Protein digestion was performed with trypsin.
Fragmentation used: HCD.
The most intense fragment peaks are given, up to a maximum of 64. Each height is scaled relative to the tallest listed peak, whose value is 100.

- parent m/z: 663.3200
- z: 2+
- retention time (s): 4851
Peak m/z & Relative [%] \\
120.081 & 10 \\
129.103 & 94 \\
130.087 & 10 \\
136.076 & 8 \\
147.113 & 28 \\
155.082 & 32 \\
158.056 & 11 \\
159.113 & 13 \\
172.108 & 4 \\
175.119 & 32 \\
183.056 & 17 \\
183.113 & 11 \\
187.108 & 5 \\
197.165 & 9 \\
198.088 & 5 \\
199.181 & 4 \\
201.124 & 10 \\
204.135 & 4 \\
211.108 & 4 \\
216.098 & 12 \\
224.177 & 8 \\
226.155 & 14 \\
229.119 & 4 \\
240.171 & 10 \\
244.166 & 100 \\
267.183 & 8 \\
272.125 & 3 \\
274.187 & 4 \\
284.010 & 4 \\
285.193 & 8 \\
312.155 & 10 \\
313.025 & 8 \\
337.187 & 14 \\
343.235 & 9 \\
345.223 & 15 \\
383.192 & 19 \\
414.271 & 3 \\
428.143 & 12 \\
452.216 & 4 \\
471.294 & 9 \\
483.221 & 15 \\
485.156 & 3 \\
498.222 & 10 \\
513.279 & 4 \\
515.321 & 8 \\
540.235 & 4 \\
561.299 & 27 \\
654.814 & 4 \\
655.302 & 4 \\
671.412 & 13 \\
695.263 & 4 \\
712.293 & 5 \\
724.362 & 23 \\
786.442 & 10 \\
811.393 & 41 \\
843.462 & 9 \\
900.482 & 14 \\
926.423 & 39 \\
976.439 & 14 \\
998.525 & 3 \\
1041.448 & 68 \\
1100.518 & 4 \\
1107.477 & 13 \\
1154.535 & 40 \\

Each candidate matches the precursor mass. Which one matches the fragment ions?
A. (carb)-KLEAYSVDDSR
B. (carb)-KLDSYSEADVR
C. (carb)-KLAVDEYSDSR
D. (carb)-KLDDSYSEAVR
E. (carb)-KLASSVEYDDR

Final answer: D, (carb)-KLDDSYSEAVR.

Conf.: 0.99
Peak identities:
* 136.08 = Imm-Y
* 172.11 = b1
* 175.12 = y1
* 267.18 = b2-18
* 274.19 = y2
* 285.19 = b2
* 345.22 = y3
* 383.19 = b3-17
* 498.22 = b4-17
* 561.30 = y5
* 724.36 = y6
* 811.39 = y7
* 926.42 = y8
* 1041.45 = y9
* 1154.54 = y10